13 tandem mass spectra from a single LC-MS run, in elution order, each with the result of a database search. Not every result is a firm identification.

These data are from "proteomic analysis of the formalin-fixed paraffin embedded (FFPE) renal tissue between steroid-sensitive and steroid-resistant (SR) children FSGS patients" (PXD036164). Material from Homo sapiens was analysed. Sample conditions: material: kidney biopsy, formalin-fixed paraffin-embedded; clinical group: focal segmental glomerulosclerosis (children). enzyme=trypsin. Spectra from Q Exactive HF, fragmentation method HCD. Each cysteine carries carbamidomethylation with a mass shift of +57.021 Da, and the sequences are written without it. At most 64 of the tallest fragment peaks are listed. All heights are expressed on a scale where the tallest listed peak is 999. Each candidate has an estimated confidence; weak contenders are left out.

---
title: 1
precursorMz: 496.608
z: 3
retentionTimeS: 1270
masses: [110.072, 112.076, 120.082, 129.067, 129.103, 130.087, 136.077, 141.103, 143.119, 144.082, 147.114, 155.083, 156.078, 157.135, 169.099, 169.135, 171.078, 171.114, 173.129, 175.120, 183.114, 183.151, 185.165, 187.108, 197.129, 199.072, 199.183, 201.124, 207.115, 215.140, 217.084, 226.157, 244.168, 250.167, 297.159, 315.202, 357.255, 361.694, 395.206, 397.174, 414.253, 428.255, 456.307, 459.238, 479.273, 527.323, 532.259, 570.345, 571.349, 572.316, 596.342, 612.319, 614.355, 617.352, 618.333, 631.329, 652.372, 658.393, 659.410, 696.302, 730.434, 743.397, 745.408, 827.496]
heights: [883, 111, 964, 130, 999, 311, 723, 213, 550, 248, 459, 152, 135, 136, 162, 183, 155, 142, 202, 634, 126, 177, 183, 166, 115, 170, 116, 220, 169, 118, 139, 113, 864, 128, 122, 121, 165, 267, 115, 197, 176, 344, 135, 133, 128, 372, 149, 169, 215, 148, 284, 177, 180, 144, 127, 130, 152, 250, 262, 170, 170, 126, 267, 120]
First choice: not identified

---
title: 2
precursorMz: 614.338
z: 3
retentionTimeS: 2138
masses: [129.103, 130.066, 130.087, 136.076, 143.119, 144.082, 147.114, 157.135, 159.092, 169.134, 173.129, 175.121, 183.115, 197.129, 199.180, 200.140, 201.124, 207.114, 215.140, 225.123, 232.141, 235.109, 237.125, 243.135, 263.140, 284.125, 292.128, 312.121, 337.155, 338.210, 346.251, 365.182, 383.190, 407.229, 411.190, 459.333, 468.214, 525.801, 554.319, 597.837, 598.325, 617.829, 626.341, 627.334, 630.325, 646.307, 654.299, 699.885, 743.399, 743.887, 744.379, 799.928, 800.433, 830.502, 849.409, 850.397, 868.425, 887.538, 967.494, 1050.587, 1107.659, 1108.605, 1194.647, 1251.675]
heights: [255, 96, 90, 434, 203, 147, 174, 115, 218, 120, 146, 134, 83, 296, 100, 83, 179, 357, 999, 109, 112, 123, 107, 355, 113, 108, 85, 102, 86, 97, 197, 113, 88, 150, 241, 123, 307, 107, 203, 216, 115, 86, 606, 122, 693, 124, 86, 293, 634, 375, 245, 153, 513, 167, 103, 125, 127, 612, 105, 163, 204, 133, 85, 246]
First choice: EIISFGSGYGGNSLLGK[Methyl]K (prob. 0.90)
Intensity explained: 55% | Bond coverage: 12 of 17
Ions assigned:
y1: 147.114
y3: 346.251
y4: 459.333
y8: 830.502
y9: 887.538
y10: 1050.587
y10^2+: 525.801
y11^2+: 554.319
y12: 1194.647
y12^2+: 597.837
y13: 1251.675
y13^2+: 626.341
y14^2+: 699.885
y15^2+: 743.399
y16^2+: 799.928
b2: 243.135
y1-18: 129.103
y1-17: 130.087
y13-17^2+: 617.829
b2-18: 225.123
b3-18: 338.210
a2: 215.140
int IS-28: 173.129
int IS-18: 183.115
int GK[Methyl]: 200.140
int IS: 201.124
int SF-28: 207.114
int SF: 235.109
immonium Y: 136.076

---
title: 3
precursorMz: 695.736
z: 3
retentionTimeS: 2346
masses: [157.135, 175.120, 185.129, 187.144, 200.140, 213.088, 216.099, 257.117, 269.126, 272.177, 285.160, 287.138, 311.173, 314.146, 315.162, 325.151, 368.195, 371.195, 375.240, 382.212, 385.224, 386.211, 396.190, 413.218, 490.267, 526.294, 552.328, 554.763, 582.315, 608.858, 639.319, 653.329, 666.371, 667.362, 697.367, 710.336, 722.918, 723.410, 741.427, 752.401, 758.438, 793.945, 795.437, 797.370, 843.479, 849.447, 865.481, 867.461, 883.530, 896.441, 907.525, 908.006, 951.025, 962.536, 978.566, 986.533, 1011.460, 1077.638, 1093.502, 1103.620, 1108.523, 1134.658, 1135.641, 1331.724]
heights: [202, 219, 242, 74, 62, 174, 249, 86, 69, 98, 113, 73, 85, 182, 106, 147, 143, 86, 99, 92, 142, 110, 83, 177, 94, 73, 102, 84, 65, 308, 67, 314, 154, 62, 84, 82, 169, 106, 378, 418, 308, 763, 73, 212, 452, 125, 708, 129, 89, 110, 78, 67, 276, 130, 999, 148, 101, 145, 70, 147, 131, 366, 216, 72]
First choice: IASQVAALDLGYK[Methyl]PGVEAIR (prob. 0.90)
Intensity explained: 38% | Bond coverage: 13 of 19 | Protein: NADH-ubiquinone oxidoreductase 75 kDa subunit, mitochondrial (NDUFS1, P28331)
Ions assigned:
y1: 175.120
y7: 741.427
y8: 883.530
y10: 1103.620
y11^2+: 608.858
y12: 1331.724
y12^2+: 666.371
y13^2+: 722.918
y14^2+: 758.438
y15^2+: 793.945
y16^2+: 843.479
y17^2+: 907.525
y18^2+: 951.025
y19^2+: 986.533
b2: 185.129
y7-18: 723.410
b4-18: 382.212
a2: 157.135
int ASQ-18: 269.126
int ASQ: 287.138
int AALD: 371.195

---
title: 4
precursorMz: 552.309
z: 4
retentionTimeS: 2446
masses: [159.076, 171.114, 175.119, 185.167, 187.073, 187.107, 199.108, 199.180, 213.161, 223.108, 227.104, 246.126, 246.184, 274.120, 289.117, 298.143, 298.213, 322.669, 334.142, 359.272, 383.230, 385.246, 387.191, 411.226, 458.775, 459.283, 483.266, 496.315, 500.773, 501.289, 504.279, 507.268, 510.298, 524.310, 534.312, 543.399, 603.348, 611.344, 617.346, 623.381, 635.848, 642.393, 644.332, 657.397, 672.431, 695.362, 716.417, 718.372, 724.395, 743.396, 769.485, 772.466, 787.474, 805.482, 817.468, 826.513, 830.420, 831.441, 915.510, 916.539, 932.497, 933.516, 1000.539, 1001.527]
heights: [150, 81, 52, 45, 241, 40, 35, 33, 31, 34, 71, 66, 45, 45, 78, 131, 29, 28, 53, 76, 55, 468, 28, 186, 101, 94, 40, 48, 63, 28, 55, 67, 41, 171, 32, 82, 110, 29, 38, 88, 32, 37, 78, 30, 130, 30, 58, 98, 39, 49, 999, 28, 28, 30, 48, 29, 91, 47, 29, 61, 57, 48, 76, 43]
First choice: VALIHGITMGGGVGLSVHGQFR (prob. 0.90)
Intensity explained: 13% | Bond coverage: 9 of 21 | Protein: 3-hydroxyisobutyryl-CoA hydrolase, mitochondrial (HIBCH, Q6NVY1) | Peptide ends: one end was not made by the enzyme
Ions assigned:
y1: 175.119
y4: 507.268
y5: 644.332
y5^2+: 322.669
y6: 743.396
y7: 830.420
y9: 1000.539
y9^2+: 500.773
y13^2+: 635.848
b2: 171.114
b8: 805.482
b8-18: 787.474

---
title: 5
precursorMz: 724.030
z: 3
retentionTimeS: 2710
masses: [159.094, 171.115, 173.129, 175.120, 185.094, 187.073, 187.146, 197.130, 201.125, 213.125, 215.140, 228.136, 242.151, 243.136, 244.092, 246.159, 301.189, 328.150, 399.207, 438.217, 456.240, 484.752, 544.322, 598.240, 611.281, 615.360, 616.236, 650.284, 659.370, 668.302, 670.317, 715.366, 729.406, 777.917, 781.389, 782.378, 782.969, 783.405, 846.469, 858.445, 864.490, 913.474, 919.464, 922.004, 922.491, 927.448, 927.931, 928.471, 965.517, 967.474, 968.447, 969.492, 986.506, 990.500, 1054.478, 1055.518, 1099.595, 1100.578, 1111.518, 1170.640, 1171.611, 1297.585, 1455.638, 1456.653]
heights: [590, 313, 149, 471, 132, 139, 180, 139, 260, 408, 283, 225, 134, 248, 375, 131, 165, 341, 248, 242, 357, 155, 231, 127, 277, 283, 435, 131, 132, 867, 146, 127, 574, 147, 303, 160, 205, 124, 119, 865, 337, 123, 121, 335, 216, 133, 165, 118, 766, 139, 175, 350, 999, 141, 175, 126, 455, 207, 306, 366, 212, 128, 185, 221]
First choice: [Formyl]-IADQCPSSLAIQENANALAR (prob. 0.80); else something unlisted (prob. 0.20)
Ions assigned:
y1: 175.120
y2: 246.159
y5: 544.322
y6: 615.360
y7: 729.406
y8: 858.445
y9: 986.506
y10: 1099.595
y11: 1170.640
y15^2+: 777.917
b2: 213.125
b3: 328.150
b5: 616.236
y9-17: 969.492
y9-18^2+: 484.752
b5-18: 598.240

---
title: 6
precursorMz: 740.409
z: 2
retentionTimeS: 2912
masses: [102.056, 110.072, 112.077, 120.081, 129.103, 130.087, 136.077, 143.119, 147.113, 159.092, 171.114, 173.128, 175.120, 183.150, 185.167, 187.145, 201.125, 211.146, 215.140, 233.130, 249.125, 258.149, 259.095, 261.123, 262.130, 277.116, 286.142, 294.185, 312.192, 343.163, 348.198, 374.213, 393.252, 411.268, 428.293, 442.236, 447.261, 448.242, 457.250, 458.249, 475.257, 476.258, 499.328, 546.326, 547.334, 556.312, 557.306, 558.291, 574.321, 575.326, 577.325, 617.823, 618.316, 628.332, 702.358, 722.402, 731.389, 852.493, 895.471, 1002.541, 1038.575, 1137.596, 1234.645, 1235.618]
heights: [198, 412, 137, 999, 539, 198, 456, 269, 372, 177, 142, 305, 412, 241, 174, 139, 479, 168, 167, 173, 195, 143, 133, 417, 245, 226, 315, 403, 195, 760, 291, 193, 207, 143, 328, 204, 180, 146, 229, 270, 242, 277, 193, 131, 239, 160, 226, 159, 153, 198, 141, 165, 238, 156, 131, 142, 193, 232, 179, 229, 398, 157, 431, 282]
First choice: [Formyl]-GSLGVWSSIHPALK (prob. 0.30); else something unlisted (prob. 0.70)
Ions assigned:
y1: 147.113
y4: 428.293
y8: 852.493
y9: 1038.575
b3: 286.142
b4: 343.163
b5: 442.236
y1-18: 129.103
y1-17: 130.087
y4-17: 411.268
a3: 258.149
precursor-18^2+: 731.389
immonium H: 110.072
immonium W: 159.092

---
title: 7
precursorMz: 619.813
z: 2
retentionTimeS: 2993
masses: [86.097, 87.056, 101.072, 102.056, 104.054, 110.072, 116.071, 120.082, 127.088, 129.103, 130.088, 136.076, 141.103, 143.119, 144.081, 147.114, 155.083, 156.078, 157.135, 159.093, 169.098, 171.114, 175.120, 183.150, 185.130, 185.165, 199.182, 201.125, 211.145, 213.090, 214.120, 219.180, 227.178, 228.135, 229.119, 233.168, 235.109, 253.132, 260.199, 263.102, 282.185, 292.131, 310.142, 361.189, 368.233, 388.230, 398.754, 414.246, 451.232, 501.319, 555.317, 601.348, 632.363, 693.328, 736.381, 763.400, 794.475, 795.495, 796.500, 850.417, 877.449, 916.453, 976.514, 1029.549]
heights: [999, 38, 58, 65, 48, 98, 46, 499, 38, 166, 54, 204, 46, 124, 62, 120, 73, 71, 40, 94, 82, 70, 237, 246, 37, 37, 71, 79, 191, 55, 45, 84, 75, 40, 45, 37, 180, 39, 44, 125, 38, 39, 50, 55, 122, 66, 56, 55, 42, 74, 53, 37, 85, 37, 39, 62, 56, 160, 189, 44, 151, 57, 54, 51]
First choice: DFVNMMLGK[Formyl]R (prob. 0.90)
Intensity explained: 45% | Bond coverage: 7 of 9 | Protein: Allograft inflammatory factor 1-like (AIF1L, Q9BQI0)
Ions assigned:
y1: 175.120
y3: 388.230
y4: 501.319
y5: 632.363
y6: 763.400
y7: 877.449
y8: 976.514
b2: 263.102
a2: 235.109
int LG-28: 143.119
int LG: 171.114
int VN: 214.120
int FVN: 361.189
immonium L/I: 86.097
immonium N: 87.056
immonium M: 104.054
immonium F: 120.082

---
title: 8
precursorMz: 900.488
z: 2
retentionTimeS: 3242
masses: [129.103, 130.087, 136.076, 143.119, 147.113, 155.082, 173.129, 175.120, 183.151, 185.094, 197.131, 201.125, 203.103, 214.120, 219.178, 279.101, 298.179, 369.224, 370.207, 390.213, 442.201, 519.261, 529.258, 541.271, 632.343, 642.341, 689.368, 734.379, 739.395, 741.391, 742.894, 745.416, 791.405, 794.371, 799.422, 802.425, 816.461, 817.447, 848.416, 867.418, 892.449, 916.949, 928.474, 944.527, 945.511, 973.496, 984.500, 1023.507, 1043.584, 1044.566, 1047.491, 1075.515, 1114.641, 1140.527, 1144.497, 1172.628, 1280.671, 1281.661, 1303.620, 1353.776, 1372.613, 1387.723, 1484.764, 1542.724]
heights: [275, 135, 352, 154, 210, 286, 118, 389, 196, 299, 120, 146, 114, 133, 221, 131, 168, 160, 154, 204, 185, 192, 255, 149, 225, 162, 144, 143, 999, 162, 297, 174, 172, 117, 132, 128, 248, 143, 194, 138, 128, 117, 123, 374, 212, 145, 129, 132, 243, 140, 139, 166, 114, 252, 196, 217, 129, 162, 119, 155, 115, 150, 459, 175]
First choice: TTLPSQEVQALLEGTGR (prob. 0.99)
Intensity explained: 34% | Bond coverage: 12 of 16 | Protein: Copper chaperone for superoxide dismutase (CCS, O14618) | Peptide ends: one end was not made by the enzyme
Ions assigned:
y1: 175.120
y4: 390.213
y5: 519.261
y6: 632.343
y7: 745.416
y8: 816.461
y9: 944.527
y10: 1043.584
y11: 1172.628
y13: 1387.723
y14: 1484.764
y14^2+: 742.894
y15^2+: 799.422
b2: 203.103
b9: 984.500
y12-17^2+: 642.341
y14-17^2+: 734.379
b2-18: 185.094
b3-18: 298.179

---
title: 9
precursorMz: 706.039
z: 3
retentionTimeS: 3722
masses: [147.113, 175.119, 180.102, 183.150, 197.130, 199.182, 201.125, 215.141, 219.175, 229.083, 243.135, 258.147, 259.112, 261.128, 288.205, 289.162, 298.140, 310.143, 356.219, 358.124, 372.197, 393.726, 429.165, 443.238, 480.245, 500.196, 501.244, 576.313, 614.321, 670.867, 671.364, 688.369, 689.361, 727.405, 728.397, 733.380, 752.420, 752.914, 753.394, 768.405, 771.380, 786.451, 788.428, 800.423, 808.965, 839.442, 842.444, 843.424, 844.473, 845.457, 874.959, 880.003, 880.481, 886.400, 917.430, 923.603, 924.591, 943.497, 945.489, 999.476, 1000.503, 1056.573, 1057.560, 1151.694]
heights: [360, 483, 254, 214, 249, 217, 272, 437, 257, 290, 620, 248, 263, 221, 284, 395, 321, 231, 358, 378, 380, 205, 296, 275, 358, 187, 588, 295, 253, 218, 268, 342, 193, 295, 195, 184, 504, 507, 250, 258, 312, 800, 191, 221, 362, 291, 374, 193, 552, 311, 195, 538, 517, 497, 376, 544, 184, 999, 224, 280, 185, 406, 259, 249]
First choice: [Formyl]-EAEAAIYHLQLFEELRR (prob. 0.40); else something unlisted (prob. 0.60)
Ions assigned:
y1: 175.119
y10^2+: 670.867
y11^2+: 752.420
y12^2+: 808.965
y13^2+: 844.473
y14^2+: 880.003
b2: 229.083
b3: 358.124
b4: 429.165
b5: 500.196
y12-17^2+: 800.423
y10^2+ M+1: 671.364

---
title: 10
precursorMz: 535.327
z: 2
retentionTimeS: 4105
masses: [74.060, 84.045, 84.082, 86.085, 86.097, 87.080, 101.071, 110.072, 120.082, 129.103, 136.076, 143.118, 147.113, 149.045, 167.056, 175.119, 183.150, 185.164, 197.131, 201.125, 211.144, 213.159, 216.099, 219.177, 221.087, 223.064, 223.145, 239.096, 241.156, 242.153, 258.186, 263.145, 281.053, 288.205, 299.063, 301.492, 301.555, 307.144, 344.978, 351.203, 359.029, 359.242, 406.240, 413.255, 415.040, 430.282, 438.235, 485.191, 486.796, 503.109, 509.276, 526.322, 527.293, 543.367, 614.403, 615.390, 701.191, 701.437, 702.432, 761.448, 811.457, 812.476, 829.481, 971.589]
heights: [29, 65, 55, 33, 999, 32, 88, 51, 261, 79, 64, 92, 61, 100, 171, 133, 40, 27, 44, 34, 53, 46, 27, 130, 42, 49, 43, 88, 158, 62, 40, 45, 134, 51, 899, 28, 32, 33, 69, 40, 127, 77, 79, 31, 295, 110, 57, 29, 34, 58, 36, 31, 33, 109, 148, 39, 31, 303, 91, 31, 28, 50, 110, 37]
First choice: [Formyl]-VLQSALAAIR (prob. 0.85); else something unlisted (prob. 0.15)
Intensity explained: 44% | Bond coverage: 8 of 9 | Protein: Interleukin enhancer-binding factor 2 (ILF2, Q12905)
Ions assigned:
y1: 175.119
y2: 288.205
y3: 359.242
y4: 430.282
y5: 543.367
y6: 614.403
y7: 701.437
y8: 829.481
b2: 241.156
b5: 527.293
y4-17: 413.255
y8-17: 812.476
y8-18^2+: 406.240
b2-18: 223.145
b3-18: 351.203
b4-18: 438.235
b5-18: 509.276
a2: 213.159
precursor-18^2+: 526.322
int QS: 216.099
int LQ: 242.153
immonium Q-17: 84.045
immonium L/I: 86.097
immonium Q: 101.071

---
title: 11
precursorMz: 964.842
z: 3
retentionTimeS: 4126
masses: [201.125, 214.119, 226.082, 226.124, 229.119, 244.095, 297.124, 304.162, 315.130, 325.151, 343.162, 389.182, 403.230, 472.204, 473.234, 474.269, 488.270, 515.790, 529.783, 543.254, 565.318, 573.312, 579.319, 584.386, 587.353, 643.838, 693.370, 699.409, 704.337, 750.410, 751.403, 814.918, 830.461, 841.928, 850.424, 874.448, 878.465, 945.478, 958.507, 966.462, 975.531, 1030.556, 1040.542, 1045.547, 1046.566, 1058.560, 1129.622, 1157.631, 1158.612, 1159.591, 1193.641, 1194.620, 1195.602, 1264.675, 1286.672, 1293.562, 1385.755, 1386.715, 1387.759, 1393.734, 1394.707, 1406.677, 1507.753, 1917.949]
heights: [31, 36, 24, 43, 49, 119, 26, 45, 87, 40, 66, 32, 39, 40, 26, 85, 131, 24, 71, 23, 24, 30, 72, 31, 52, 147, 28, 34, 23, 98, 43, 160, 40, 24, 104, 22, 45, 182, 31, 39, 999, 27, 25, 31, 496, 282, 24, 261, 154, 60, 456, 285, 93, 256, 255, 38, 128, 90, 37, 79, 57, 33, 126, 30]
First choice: AGLSLK[Methyl]DMDLVEVNEAFAPQYLAVER (prob. 0.75); else AGLSLKD[Methyl]MDLVEVNEAFAPQYLAVER (prob. 0.05); else something unlisted (prob. 0.20)
Ions assigned under the best match:
y2: 304.162
y3: 403.230
y4: 474.269
y5: 587.353
y6: 750.410
y7: 878.465
y8: 975.531
y8^2+: 488.270
y9: 1046.566
y10: 1193.641
y11: 1264.675
y12: 1393.734
y13: 1507.753
b6: 584.386
b7: 699.409
b8: 830.461
b9: 945.478
b9^2+: 473.234
b10: 1058.560
b10^2+: 529.783
b11: 1157.631
b11^2+: 579.319
b12: 1286.672
b12^2+: 643.838
b13: 1385.755
b13^2+: 693.370
b15^2+: 814.918
b16^2+: 850.424
b18: 1917.949
y8-17: 958.507
b10-18: 1040.542
b16-17^2+: 841.928
int LS: 201.125
int VN: 214.119
int NE-18: 226.082
int DL: 229.119
int NE: 244.095
int NEA: 315.130
int EVN-18: 325.151
int EVN: 343.162
int PQY: 389.182
int EVNE: 472.204

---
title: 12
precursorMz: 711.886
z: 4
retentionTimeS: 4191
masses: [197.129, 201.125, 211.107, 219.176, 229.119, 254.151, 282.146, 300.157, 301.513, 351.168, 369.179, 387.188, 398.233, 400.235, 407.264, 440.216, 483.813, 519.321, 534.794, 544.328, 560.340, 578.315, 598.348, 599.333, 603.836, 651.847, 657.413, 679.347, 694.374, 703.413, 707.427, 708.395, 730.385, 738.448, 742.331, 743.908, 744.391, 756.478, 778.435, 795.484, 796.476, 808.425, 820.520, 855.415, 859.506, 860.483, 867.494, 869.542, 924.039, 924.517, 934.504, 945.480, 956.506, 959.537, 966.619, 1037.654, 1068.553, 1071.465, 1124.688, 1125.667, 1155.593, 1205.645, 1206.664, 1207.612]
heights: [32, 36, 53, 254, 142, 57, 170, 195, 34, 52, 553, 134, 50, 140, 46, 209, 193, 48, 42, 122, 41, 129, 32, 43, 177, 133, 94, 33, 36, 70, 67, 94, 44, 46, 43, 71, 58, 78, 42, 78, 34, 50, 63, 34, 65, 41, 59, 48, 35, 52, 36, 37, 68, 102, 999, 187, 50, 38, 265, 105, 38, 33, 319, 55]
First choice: LKDELLFPSWEALFSGSEGPLKPGAR (prob. 0.90)
Intensity explained: 14% | Bond coverage: 12 of 25 | Protein: Collagen alpha-1(XVIII) chain (COL18A1, P39060) | Peptide ends: one end was not made by the enzyme
Ions assigned:
y4: 400.235
y7: 738.448
y8: 795.484
y9: 924.517
y11^2+: 534.794
y12: 1155.593
y12^2+: 578.315
y13^2+: 651.847
y14^2+: 708.395
y15^2+: 743.908
y16^2+: 808.425
b5: 599.333
b7: 859.506

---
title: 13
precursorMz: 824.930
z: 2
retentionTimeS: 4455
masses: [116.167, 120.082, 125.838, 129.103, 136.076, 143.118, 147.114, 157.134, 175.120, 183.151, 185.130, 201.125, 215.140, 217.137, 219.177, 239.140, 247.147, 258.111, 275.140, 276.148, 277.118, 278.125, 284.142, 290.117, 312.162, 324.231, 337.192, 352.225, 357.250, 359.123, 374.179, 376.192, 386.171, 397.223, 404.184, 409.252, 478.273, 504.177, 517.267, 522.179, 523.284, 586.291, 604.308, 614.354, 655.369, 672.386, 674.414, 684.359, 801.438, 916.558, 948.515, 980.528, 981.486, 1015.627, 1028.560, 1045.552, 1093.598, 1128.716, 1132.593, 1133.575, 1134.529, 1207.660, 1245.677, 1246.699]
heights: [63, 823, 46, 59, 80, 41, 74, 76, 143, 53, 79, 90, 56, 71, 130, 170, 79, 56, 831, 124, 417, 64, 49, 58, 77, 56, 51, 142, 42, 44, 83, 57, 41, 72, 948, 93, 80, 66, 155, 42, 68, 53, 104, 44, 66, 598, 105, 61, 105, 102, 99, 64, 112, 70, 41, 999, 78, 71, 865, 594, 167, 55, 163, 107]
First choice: [Formyl]-VFEISPFEPWITR (prob. 0.80); else something unlisted (prob. 0.20)
Ions assigned:
y1: 175.120
y5: 672.386
y6: 801.438
y7: 948.515
y8: 1045.552
y8^2+: 523.284
y9: 1132.593
y10: 1245.677
b2: 275.140
b3: 404.184
b4: 517.267
b5: 604.308
y5-17: 655.369
b3-18: 386.171
b5-18: 586.291
a2: 247.147
a3: 376.192
int IS: 201.125
int IT: 215.140
int FE: 277.118
int PW: 284.142
int PWI: 397.223
immonium F: 120.082